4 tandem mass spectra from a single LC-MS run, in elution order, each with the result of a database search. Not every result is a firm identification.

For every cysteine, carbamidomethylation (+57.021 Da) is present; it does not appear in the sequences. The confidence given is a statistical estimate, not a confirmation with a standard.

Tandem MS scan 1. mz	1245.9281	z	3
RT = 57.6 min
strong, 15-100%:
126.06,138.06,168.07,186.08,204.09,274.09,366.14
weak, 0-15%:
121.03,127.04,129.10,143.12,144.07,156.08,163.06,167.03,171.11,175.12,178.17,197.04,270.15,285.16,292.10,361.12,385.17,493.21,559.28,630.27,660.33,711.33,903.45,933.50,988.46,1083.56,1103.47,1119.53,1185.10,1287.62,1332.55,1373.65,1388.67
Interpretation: no confident match

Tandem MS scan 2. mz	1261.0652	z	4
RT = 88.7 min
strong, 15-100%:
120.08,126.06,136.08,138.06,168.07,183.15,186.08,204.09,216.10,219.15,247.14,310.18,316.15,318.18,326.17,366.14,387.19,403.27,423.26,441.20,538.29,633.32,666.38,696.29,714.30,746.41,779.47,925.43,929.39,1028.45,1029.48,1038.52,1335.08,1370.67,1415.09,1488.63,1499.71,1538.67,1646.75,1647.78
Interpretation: FVAISDLYEPIDDGSESQVFCSCSYDATTHFETTCNDIKDIYK
ID confidence: very likely
Also possible: n/a
Modifications: only the fixed ones
Chemical formula: C219H322N52O79S3
Theoretical neutral mass: 5040.1940 Da
Intensity explained: 62%
Assignments: 310.18 y2+, 423.26 y3+, 538.29 y4+, 666.38 y5+, 779.47 y6+, 1370.67 y11+, 1499.71 y12+, 1335.08 y22++, 1415.09 y23++, 1488.63 y24++, 247.14 b2+, 318.18 b3+, 633.32 b6+, 746.41 b7+, 1038.52 b9+, 219.15 a2+, 216.10 internal SQ, 316.15 internal ISD, 326.17 internal PID, 387.19 internal AISD, 441.20 internal PIDD, 120.08 F immonium, 136.08 Y immonium

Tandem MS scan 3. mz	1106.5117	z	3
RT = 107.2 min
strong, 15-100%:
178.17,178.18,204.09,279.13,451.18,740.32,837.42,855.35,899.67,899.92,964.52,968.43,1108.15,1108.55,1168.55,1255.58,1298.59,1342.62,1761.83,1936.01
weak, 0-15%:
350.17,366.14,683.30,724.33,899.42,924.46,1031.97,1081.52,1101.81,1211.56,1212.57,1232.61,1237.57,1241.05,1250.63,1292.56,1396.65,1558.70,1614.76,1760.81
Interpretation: LAYSSAMLSSAESSLDFSQSSSLLNGGSGGDYK at M+1
ID confidence: very likely
Also possible: n/a
Modifications: none
Chemical formula: C140H218N36O55S
Theoretical neutral mass: 3315.5089 Da
Intensity explained: 20%
Assignments: 683.30 y7+, 740.32 y8+, 724.33 b7+, 837.42 b8+, 924.46 b9+, 1211.56 b12+, 1298.59 b13+, 1760.81 b17+, 1237.57 y13-NH3+, 1212.57 b12+ isotope, 1761.83 b17+ isotope

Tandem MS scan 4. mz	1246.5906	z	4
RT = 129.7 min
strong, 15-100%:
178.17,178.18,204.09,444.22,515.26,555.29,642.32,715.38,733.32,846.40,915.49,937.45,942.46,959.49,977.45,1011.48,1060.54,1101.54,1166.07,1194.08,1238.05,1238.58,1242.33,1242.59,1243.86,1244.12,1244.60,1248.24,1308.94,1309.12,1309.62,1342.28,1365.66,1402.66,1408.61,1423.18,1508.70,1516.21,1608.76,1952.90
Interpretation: no peptide assigned

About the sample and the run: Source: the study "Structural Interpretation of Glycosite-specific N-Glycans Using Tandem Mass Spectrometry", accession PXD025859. Sample conditions: organism: Mus musculus; material: brain; treatment: untreated; extract: MAX glycopeptide enrichment. The proteins were cleaved with trypsin. The fragmentation method was HCD, and the measurements were made on Orbitrap Fusion Lumos.